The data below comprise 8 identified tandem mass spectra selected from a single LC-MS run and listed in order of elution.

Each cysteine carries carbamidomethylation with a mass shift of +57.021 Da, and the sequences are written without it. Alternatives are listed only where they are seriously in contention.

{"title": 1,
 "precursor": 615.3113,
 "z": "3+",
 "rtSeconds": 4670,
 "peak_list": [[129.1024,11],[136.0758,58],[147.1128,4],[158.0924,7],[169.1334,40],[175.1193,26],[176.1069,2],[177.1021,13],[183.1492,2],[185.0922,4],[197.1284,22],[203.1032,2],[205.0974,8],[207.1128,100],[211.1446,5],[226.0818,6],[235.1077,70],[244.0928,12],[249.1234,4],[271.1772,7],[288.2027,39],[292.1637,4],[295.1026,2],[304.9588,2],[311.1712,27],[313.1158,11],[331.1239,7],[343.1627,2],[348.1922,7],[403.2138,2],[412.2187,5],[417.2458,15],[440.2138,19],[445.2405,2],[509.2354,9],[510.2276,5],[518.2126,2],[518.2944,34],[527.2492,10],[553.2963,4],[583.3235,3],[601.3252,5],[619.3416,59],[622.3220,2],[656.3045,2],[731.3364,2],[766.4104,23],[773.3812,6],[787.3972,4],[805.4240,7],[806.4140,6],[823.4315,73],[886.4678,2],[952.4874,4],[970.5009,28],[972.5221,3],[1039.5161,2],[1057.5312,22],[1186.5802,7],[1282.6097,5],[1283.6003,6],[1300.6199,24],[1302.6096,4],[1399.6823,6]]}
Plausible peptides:
* AYLPVNESFGFTTELR [99%]
Monoisotopic mass: 1842.9152 Da
Fragment ions:
136.0758	imm. Y
158.0924	y1-NH3
169.1334	internal PV-CO
175.1193	y1
177.1021	internal FG-CO
183.1492	internal LP-CO
185.0922	internal TT-H2O
197.1284	internal PV
203.1032	internal TT
205.0974	internal FG
207.1128	a2
211.1446	internal LP
226.0818	internal NE-H2O
235.1077	b2
244.0928	internal NE
249.1234	internal FT
271.1772	y2-NH3
288.2027	y2
311.1712	internal PVN
313.1158	internal NES-H2O
331.1239	internal NES
343.1627	internal VNE
348.1922	b3
403.2138	y7-H2O++
412.2187	y7++
417.2458	y3
440.2138	internal PVNE
445.2405	b4
518.2944	y4
527.2492	internal PVNES
601.3252	y5-H2O
619.3416	y5
766.4104	y6
787.3972	b7
823.4315	y7
952.4874	y8-H2O
970.5009	y8
1039.5161	y9-H2O
1057.5312	y9
1186.5802	y10
1282.6097	y11-H2O
1283.6003	y11-NH3
1300.6199	y11
1399.6823	y12

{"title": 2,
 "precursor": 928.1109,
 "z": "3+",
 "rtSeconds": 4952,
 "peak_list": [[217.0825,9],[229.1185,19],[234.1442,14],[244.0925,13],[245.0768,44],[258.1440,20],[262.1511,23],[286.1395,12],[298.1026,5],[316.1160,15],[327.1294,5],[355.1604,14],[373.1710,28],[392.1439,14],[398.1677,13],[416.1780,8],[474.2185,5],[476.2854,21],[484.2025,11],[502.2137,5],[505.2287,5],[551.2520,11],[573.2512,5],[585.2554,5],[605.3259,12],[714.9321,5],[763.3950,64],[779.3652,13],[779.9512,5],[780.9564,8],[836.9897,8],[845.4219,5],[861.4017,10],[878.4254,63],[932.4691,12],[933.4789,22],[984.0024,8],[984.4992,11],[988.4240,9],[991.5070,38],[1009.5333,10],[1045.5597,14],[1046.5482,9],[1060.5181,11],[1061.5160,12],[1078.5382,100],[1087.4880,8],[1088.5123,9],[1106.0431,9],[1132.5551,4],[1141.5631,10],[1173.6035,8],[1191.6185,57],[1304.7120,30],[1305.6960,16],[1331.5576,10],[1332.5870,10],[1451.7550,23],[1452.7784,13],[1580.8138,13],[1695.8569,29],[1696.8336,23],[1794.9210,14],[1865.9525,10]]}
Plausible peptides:
* SGLDEADQTAVDEFLLSLDGTENKSK [99%]
Monoisotopic mass: 2781.3192 Da
Fragment ions:
217.0825	internal DE-CO
229.1185	internal LD
234.1442	y2
244.0925	internal DQ
245.0768	internal DE
258.1440	b3
286.1395	internal GLD
298.1026	internal DEA-H2O
316.1160	internal DEA
355.1604	b4-H2O
373.1710	b4
392.1439	internal DEF
416.1780	internal ADQT
474.2185	a5
476.2854	y4
484.2025	b5-H2O
502.2137	b5
505.2287	internal DEFL
573.2512	b6
605.3259	y5
763.3950	y7
861.4017	y8-NH3
878.4254	y8
933.4789	y17++
984.0024	y18++
984.4992	y18++ isotope
988.4240	b10
991.5070	y9
1060.5181	y10-H2O
1061.5160	y10-NH3
1078.5382	y10
1087.4880	b11
1132.5551	y21-NH3++
1173.6035	y11-H2O
1191.6185	y11
1304.7120	y12
1331.5576	b13
1451.7550	y13
1580.8138	y14
1695.8569	y15
1794.9210	y16
1865.9525	y17

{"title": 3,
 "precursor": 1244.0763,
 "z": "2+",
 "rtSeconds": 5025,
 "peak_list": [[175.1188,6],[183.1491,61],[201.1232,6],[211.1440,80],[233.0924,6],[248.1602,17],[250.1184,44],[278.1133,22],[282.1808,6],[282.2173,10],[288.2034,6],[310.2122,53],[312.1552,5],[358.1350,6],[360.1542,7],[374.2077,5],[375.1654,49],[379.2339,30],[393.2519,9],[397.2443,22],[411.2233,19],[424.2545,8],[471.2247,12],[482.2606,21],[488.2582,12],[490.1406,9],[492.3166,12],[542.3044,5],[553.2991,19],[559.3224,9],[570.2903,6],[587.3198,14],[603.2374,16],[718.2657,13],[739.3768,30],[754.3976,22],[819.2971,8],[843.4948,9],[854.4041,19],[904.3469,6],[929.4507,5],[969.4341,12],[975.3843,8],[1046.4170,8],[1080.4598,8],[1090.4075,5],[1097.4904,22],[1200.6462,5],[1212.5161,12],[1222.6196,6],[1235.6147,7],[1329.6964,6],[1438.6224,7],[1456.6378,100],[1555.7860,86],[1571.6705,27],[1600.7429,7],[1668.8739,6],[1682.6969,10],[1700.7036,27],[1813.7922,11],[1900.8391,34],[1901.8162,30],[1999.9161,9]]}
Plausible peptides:
* NYPIVSIEDPFDQDDWAAYTK [99%]
Monoisotopic mass: 2486.1278 Da
Fragment ions:
183.1491	internal PI-CO
201.1232	internal SI
211.1440	internal PI
248.1602	y2
250.1184	a2
278.1133	b2
310.2122	internal PIV
360.1542	internal DPF
374.2077	internal YPI
375.1654	b3
397.2443	internal PIVS
411.2233	y3
471.2247	b4-NH3
482.2606	y4
553.2991	y5
559.3224	a5
570.2903	b5-NH3
587.3198	b5
603.2374	internal PFDQD
718.2657	internal PFDQDD
739.3768	y6
854.4041	y7
969.4341	y8
1080.4598	y9-NH3
1097.4904	y9
1212.5161	y10
1438.6224	y12-H2O
1456.6378	y12
1571.6705	y13
1682.6969	y14-H2O
1700.7036	y14
1813.7922	y15
1900.8391	y16

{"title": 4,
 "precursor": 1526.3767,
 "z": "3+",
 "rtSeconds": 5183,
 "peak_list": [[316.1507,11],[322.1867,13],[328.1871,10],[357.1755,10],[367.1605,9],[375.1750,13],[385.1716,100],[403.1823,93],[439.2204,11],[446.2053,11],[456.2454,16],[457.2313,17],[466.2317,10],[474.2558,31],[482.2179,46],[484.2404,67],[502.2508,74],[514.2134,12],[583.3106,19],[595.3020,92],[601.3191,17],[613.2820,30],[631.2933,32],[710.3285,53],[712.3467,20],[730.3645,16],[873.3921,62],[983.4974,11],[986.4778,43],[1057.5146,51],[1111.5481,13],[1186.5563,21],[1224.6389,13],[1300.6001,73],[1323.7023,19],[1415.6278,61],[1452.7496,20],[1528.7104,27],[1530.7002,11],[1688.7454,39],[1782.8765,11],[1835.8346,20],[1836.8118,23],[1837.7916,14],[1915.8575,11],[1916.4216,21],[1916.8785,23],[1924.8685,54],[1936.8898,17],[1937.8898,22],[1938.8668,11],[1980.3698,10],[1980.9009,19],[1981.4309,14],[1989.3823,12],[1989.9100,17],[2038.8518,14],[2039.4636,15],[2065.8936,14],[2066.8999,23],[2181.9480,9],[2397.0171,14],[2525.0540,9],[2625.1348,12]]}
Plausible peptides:
* VSDTVVEPYNATLSVHQLVENTDETFCIDNEALYDICFR [99%]
Monoisotopic mass: 4576.1050 Da
Fragment ions:
316.1507	internal DTV
322.1867	y2
328.1871	internal VVE
385.1716	b4-H2O
403.1823	b4
446.2053	internal PYNA
456.2454	internal LVEN
474.2558	a5
482.2179	y3
484.2404	b5-H2O
502.2508	b5
583.3106	b6-H2O
595.3020	y4
601.3191	b6
710.3285	y5
712.3467	b7-H2O
730.3645	b7
873.3921	y6
986.4778	y7
1057.5146	y8
1186.5563	y9
1300.6001	y10
1415.6278	y11
1528.7104	y12
1688.7454	y13
1915.8575	y32-NH3++
2039.4636	b36-H2O++
2065.8936	y16
2066.8999	y16 isotope
2525.0540	y20

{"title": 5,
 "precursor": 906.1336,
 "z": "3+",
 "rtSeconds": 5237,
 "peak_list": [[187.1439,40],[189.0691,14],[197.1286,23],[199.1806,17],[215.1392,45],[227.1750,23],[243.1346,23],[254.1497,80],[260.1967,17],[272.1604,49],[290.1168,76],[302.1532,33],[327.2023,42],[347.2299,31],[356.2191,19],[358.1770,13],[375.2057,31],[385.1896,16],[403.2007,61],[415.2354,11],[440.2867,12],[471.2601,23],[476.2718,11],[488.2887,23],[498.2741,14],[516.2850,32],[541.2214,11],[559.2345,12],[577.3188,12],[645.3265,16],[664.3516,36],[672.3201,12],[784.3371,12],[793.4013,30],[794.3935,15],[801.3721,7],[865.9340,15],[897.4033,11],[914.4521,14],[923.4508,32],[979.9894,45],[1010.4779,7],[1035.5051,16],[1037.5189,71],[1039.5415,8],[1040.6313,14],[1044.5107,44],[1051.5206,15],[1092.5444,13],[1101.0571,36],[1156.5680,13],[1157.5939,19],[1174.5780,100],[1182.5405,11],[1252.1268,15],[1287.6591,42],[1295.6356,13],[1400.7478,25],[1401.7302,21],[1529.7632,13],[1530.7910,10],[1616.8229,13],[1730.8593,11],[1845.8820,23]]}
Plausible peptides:
* ITGMLLEIDNSELLHMLESTESLK [99%]
Monoisotopic mass: 2715.3711 Da
Fragment ions:
187.1439	a2
189.0691	internal GM
197.1286	b2-H2O
199.1806	internal LL-CO
215.1392	b2
227.1750	internal LL
243.1346	internal LE
254.1497	b3-H2O
260.1967	y2
272.1604	b3
290.1168	internal TGM
302.1532	internal GML
347.2299	y3
356.2191	internal LLE
375.2057	a4
385.1896	b4-H2O
403.2007	b4
415.2354	internal GMLL
476.2718	y4
488.2887	a5
498.2741	b5-H2O
516.2850	b5
577.3188	y5
664.3516	y6
793.4013	y7
865.9340	y15++
923.4508	y16++
979.9894	y17++
1035.5051	y18-H2O++
1037.5189	y9
1044.5107	y18++
1092.5444	y19-NH3++
1101.0571	y19++
1156.5680	y10-H2O
1157.5939	y20++
1174.5780	y10
1287.6591	y11
1400.7478	y12
1616.8229	y14
1730.8593	y15
1845.8820	y16

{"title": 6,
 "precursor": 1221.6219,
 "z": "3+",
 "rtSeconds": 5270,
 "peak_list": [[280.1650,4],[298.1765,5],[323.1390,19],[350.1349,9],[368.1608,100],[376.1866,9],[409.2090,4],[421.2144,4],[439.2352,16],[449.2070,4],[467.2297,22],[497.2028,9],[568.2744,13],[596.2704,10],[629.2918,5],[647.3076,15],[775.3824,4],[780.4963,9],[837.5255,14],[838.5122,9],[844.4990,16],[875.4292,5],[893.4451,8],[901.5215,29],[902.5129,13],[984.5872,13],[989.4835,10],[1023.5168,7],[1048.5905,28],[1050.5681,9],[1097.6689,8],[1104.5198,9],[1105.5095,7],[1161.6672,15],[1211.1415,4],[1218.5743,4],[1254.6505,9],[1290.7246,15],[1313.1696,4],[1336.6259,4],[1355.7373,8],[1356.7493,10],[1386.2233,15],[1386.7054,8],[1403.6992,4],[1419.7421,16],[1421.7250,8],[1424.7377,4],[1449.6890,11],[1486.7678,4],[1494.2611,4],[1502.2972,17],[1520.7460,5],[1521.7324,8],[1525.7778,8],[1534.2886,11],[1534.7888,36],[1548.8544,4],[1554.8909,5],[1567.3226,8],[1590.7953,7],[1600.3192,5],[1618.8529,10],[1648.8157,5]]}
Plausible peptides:
* GYFVEPTVFSDVKDDMTIAKEEIFGPVM[+15.9949]QIIK [90%]
Monoisotopic mass: 3661.8300 Da
Fragment ions:
280.1650	internal PTV-H2O
298.1765	internal PTV
350.1349	internal FSD
368.1608	b3
376.1866	internal FVE
439.2352	a4
449.2070	internal VFSD
467.2297	b4
568.2744	a5
596.2704	b5
647.3076	internal PTVFSD
780.4963	y7-CH4SO
837.5255	y8-CH4SO
844.4990	y7
875.4292	b8-H2O
893.4451	b8
901.5215	y8
984.5872	y9-CH4SO
1048.5905	y9
1097.6689	y10-CH4SO
1161.6672	y10
1211.1415	y21++
1290.7246	y11
1419.7421	y12
1449.6890	b26-H2O++
1502.2972	y27-CH4SO++
1525.7778	y27-NH3++
1534.2886	y27++
1534.7888	y27++ isotope
1554.8909	y14-CH4SO

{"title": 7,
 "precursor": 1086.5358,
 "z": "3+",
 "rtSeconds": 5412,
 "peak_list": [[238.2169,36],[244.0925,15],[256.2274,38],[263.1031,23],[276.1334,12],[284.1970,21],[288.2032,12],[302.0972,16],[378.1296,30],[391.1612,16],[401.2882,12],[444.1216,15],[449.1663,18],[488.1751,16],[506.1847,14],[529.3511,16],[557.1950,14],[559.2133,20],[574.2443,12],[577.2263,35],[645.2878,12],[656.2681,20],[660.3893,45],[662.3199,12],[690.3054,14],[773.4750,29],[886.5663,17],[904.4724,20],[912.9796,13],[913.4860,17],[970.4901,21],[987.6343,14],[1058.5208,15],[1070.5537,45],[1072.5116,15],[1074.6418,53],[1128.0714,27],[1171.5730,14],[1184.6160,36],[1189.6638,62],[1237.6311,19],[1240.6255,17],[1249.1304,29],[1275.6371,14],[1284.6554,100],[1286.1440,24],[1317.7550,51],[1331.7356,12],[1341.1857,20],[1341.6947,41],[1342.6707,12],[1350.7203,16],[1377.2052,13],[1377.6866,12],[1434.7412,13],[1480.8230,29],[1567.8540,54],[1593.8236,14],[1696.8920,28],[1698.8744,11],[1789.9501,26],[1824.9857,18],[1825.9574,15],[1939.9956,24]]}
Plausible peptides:
* GAFDDAIAELDSLDQESYKDSTLIMQLLR [99%]
Monoisotopic mass: 3256.5809 Da
Fragment ions:
244.0925	internal DQ
263.1031	internal FD
276.1334	b3
288.2032	y2
302.0972	internal DDA
378.1296	internal FDD
391.1612	b4
401.2882	y3
449.1663	internal AFDD
488.1751	b5-H2O
506.1847	b5
529.3511	y4
559.2133	b6-H2O
577.2263	b6
660.3893	y5
662.3199	a7
690.3054	b7
773.4750	y6
886.5663	y7
904.4724	y15-NH3++
912.9796	y15++
913.4860	y15++ isotope
970.4901	y16++
1070.5537	y18++
1074.6418	y9
1128.0714	y19++
1184.6160	y20++
1189.6638	y10
1240.6255	y21-NH3++
1249.1304	y21++
1275.6371	y22-H2O++
1284.6554	y22++
1317.7550	y11
1341.1857	y23++
1341.6947	y23++ isotope
1480.8230	y12
1567.8540	y13
1696.8920	y14
1824.9857	y15
1939.9956	y16

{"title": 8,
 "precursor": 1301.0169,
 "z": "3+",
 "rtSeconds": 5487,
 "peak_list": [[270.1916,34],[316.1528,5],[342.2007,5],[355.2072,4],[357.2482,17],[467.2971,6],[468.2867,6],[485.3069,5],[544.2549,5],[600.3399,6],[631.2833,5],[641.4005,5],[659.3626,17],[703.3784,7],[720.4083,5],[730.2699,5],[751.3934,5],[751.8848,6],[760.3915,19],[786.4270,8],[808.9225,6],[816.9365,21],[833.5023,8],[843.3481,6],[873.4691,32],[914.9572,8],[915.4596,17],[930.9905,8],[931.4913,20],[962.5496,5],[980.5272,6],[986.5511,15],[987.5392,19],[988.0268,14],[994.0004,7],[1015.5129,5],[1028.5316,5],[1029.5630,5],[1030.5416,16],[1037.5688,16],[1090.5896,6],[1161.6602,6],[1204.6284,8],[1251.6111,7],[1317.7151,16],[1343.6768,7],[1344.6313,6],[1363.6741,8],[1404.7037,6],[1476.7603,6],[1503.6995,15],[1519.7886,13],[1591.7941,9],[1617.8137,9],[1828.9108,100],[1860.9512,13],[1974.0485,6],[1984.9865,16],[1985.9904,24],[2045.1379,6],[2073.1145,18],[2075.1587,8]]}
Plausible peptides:
* RLPPQQIEQNLSDLIDLVPDLCDELLSSVDQPLK [99%]
Monoisotopic mass: 3900.0190 Da
Fragment ions:
270.1916	b2
342.2007	internal DLI
357.2482	y3
467.2971	y4-H2O
468.2867	y4-NH3
485.3069	y4
600.3399	y5
659.3626	b11++
703.3784	b6-NH3
720.4083	b6
730.2699	internal PDLCDE
751.3934	b13-H2O++
751.8848	b13-NH3++
760.3915	b13++
786.4270	y7
808.9225	y14++
816.9365	b14++
833.5023	b7
873.4691	y8
914.9572	y16++
930.9905	b16++
962.5496	b8
986.5511	y9
987.5392	b17++
1090.5896	b9
1204.6284	b10
1317.7151	b11
1519.7886	b13
1828.9108	y16
1860.9512	b16
1974.0485	b17
2045.1379	a18
2073.1145	b18

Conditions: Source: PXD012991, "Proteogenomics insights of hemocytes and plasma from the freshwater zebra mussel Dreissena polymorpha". The sample was taken from Dreissena polymorpha. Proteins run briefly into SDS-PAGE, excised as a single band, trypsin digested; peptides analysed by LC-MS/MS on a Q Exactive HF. Proteolytic enzyme: trypsin.